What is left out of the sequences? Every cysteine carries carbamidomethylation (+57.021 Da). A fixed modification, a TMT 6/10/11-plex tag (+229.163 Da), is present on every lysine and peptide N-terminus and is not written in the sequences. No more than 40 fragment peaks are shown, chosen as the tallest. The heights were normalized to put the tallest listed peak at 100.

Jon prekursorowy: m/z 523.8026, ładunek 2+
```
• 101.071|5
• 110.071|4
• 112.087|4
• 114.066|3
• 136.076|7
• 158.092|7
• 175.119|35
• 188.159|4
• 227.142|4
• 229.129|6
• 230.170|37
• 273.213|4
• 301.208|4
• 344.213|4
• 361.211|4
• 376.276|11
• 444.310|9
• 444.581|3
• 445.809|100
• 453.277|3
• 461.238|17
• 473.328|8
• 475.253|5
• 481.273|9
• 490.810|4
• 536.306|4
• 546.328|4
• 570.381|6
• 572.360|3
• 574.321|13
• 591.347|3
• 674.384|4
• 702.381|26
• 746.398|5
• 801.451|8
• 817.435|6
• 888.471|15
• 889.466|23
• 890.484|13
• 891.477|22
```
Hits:
- ACLQVAR	99%
Mods: only the fixed ones
Chemical formula: C41[13C]4H80N13[15N]O12S
Theoretical neutral mass: 1045.5905 Da
Precursor error: +0.1 ppm
Intensity explained: 39%
Bonds covered: 6 of 6
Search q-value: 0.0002
Protein match: Isoamyl acetate-hydrolyzing esterase 1 homolog (Iah1, Q711G3)
Protein positions: 165-171
Measured neutral mass: 1045.591 Da
Order not fixed by the main ion series: none
Peak annotations:
* 101.071 = Q immonium
* 112.087 = R-NH3 immonium
* 158.092 = y1-NH3
* 175.119 = y1
* 229.129 = y2-NH3
* 230.170 = whole tag
* 273.213 = a1
* 301.208 = b1
* 461.238 = b2
* 546.328 = a3
* 574.321 = b3
* 674.384 = a4
* 702.381 = b4
* 746.398 = y6
* 801.451 = b5

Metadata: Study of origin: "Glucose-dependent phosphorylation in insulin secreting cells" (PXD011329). Sample organism: Rattus norvegicus. The sample was digested using trypsin. Instrument: LTQ Orbitrap Elite.